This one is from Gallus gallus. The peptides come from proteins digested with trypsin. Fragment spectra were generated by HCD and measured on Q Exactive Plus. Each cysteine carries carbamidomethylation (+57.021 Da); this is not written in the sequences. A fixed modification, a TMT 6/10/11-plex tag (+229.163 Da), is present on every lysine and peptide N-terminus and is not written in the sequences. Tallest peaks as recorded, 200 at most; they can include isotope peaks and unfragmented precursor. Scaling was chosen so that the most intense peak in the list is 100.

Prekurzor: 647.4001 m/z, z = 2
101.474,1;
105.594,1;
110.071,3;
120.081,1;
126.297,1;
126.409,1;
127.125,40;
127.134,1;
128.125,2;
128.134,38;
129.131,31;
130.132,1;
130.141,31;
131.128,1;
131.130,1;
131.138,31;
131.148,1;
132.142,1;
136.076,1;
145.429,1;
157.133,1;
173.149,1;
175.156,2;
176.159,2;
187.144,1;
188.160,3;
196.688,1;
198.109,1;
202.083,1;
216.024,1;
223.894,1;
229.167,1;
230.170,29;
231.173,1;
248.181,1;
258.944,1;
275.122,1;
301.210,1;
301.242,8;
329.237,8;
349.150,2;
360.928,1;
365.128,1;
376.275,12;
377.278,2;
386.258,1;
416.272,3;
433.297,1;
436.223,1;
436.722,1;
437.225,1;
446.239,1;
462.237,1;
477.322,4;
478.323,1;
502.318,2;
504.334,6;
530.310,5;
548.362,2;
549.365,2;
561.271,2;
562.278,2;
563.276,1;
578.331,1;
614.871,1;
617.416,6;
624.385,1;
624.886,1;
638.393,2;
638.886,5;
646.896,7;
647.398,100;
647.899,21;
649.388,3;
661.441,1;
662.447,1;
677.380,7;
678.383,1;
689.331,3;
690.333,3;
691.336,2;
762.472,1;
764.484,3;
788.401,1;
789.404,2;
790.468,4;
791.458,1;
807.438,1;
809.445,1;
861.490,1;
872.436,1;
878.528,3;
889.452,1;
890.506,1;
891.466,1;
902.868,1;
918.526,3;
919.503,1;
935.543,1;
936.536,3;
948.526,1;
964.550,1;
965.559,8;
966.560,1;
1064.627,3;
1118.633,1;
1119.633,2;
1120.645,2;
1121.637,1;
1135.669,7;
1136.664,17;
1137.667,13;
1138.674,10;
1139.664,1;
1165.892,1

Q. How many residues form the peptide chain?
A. 7 residues.

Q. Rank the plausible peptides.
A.
1. VSNFLQK	0.99

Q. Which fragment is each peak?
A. 120.08 [imm. F]; 127.13 [reporter]; 127.13 [reporter]; 128.13 [reporter]; 128.13 [reporter]; 129.13 [reporter]; 130.13 [reporter]; 130.14 [reporter]; 131.14 [reporter]; 131.15 [reporter]; 132.14 [reporter M+1]; 230.17 [intact tag]; 231.17 [intact tag M+1]; 301.24 [a1]; 329.24 [b1]; 349.15 [int(SNF)]; 376.28 [y1]; 377.28 [y1 M+1]; 416.27 [b2]; 462.24 [int(SNFL)]; 502.32 [a3]; 504.33 [y2]; 530.31 [b3]; 617.42 [y3]; 638.39 [precursor-18^2]; 638.89 [precursor-17^2]; 647.40 [precursor^2]; 647.90 [precursor^2 M+1]; 649.39 [a4]; 677.38 [b4]; 678.38 [b4 M+1]; 762.47 [a5]; 764.48 [y4]; 790.47 [b5]; 878.53 [y5]; 918.53 [b6]; 948.53 [y6-17]; 965.56 [y6]; 966.56 [y6 M+1]